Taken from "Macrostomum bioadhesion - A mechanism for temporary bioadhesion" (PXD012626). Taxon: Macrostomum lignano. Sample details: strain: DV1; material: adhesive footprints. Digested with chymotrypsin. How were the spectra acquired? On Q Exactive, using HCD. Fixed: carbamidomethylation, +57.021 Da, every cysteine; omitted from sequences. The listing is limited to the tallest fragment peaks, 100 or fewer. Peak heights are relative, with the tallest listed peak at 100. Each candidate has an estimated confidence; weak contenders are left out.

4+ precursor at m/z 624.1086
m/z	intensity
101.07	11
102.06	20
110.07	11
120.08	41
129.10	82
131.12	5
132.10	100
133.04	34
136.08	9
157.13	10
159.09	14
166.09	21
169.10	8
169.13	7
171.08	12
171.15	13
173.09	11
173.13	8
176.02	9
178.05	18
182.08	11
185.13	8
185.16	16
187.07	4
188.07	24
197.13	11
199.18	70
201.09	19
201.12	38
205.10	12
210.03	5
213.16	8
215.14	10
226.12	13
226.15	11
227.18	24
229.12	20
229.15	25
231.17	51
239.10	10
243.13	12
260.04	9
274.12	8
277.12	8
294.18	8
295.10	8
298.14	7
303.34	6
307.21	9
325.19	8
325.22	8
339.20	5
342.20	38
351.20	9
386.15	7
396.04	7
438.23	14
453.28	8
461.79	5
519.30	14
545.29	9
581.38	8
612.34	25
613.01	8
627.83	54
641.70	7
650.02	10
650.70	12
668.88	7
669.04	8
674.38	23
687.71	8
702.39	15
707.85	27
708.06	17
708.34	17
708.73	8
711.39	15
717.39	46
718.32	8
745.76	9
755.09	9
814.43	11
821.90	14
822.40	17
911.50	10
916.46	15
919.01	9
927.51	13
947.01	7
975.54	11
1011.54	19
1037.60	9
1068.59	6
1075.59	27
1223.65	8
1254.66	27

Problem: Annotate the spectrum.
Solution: {"132.10": "y1+ +L", "231.17": "y2+ +V", "226.15": "b2+ +KP", "325.22": "b3+ +V", "453.28": "b4+ +Q", "581.38": "b5+ +K", "461.79": "b8++ +VLE", "1037.60": "b9+ +D", "519.30": "b9++", "1223.65": "b11+ +AD", "612.34": "b11++", "668.88": "b12++ +L", "919.01": "b16++", "613.01": "b16+++", "975.54": "b17++ +I", "650.70": "b17+++", "674.38": "b18+++ +A", "1075.59": "b19++ +E", "717.39": "b19+++", "755.09": "b20+++ +I", "213.16": "y2-H2O+", "307.21": "b3-H2O+", "325.19": "int PVQ", "342.20": "int VLE", "101.07": "Imm-Q", "102.06": "Imm-E"}

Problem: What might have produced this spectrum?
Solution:
* KPVQKVLEDADLKKEDIAEIVL [0.99]

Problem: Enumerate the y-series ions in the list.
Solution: y1 and y2.

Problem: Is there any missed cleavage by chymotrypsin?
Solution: 2 found, after L7 and L12.

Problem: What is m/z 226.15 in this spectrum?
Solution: m/z 226.15 = b2+; the first 2 residues (KP), charge 1+.